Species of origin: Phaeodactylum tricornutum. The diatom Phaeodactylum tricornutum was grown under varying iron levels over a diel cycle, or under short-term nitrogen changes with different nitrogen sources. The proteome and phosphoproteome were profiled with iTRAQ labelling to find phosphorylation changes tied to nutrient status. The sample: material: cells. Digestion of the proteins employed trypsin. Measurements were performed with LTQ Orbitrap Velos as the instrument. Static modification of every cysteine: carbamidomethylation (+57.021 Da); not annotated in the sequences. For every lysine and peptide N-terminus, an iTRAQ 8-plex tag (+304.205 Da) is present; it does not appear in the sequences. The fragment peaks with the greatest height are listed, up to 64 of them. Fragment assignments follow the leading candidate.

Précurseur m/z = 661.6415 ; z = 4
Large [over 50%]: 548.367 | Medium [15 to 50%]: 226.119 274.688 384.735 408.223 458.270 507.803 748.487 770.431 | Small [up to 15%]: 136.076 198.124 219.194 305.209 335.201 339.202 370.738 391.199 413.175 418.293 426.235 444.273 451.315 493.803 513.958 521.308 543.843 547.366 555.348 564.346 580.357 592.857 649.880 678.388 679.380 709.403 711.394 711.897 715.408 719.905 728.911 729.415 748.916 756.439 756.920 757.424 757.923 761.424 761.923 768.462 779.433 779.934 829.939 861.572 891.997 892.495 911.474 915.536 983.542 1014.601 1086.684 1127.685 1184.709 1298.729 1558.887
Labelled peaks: 198.124 = PQ-CO internal, 226.119 = PQ internal, 274.688 = y2++, 305.209 = intact tag, 335.201 = b3++, 339.202 = PQI internal, 384.735 = b4++, 418.293 = b1, 426.235 = PQIS internal, 451.315 = y1, 458.270 = b5++, 507.803 = b6++, 543.843 = y7++, 548.367 = y2, 555.348 = b2, 564.346 = b7++, 592.857 = b8++, 649.880 = b9++, 678.388 = b10++, 719.905 = b11-H2O++, 728.911 = b11++, 729.415 = b11++ isotope, 748.487 = y4, 768.462 = b4, 770.431 = b12-H2O++, 779.433 = b12++, 779.934 = b12++ isotope, 861.572 = y5, 891.997 = b14++, 892.495 = b14++ isotope, 915.536 = b5, 983.542 = b16-NH3++, 1014.601 = b6, 1086.684 = y7, 1127.685 = b7, 1184.709 = b8, 1298.729 = b9
Top hit: LHNVFVIGNGTTPQISLPK - almost certain, 99%
Molecular formula: C107[13C]14H199N31[15N]2O32 | Precursor mass error: -0.0 ppm | Matched intensity: 78% | Cleavages seen: 16 of 18 | From protein: 40S ribosomal protein S4 (PHATRDRAFT_17324, B7FNY3) | Protein's organism: Phaeodactylum tricornutum | Precursor neutral mass: 2642.537 Da | Residues whose order the peaks leave open: P13-Q14, S16-L17